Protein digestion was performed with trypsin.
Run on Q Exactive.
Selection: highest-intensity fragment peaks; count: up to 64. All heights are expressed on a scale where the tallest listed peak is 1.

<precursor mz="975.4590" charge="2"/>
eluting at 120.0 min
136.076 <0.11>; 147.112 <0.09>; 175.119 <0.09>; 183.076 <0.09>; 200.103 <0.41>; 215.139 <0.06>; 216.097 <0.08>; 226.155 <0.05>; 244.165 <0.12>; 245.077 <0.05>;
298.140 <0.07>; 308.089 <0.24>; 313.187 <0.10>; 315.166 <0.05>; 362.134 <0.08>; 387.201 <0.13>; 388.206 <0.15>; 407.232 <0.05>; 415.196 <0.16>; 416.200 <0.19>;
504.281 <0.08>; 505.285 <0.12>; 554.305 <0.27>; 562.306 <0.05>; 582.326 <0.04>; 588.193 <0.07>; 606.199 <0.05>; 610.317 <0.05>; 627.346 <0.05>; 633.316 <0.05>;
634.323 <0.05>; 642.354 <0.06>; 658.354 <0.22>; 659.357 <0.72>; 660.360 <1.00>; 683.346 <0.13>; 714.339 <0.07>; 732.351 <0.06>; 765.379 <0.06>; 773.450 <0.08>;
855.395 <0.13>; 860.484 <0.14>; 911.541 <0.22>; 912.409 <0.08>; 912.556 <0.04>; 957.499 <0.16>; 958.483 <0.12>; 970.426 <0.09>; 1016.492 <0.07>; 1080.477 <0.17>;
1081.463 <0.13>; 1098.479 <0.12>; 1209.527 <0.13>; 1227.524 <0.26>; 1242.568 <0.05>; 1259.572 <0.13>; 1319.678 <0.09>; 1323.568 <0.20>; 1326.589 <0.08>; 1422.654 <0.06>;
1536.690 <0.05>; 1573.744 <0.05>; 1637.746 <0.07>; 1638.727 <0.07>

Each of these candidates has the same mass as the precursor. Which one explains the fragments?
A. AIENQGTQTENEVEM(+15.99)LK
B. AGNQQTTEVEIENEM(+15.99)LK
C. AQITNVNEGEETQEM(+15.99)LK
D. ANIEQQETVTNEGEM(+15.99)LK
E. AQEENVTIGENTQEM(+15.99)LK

Answer: C

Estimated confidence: 0.99
Explained peaks: 147.112 is y1 +K | 407.232 is y3 +M(+15.99)L | 765.379 is y6 +TQE | 1080.477 is y9 +GEE | 1209.527 is y10 +E | 1323.568 is y11 +N | 1536.690 is y13 +NV | 200.103 is b2 +AQ | 313.187 is b3 +I | 627.346 is b6 +TNV | 1016.492 is y9-CH4SO | 1259.572 is y11-CH4SO | 183.076 is b2-NH3 | 610.317 is b6-NH3